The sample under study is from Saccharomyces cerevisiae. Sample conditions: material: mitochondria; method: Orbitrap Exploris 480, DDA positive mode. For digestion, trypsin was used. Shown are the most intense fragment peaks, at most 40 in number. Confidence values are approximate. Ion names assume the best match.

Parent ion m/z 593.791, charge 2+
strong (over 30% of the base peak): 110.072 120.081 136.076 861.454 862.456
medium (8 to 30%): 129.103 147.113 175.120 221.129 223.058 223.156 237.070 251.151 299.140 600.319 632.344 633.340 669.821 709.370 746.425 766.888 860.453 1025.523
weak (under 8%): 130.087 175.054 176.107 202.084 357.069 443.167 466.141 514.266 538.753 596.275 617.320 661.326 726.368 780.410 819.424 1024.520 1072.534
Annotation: 136.076 = imm Y; 299.140 = a2; 175.120 = y1; 860.453 = y7; 632.344 = y5
Sequence: YYDLSIQER
Estimated confidence: 0.90
PTMs: none
Intensity explained: 24%
Bond coverage: 3 of 8
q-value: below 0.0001
Neutral mass: 1185.567 Da